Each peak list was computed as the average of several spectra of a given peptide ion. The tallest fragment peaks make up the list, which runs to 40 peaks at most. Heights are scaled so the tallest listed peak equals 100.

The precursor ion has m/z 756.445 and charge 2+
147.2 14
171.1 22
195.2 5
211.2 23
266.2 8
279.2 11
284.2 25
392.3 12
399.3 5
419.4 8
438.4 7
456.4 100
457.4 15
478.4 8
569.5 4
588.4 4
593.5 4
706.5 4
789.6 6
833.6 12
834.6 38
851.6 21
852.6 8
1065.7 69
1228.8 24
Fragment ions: y1 147.2, y4 456.4, y5 569.5, y8 851.6, y10 1065.7, y11 1228.8, b2 171.1, b3 284.2, b7 789.6, y4-H2O 438.4, y7-NH3 706.5, y8-H2O 833.6, y8-NH3 834.6, b3-H2O 266.2, a4 419.4, y4 M+1 457.4, y8 M+1 852.6
Rank 1: IGLYDVQGPIPLVK
Confidence in the match: firm
Modified residues: none; Formula: C72H118N16O19; Theoretical neutral mass: 1510.8759 Da; Order not fixed by the main ion series: I1-G2, D5-V6, G8-P9, P11-V13

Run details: The sample was obtained from Zea mays. Fragmentation type: HCD. Fragment masses are of low resolution, good to about 0.5 m/z.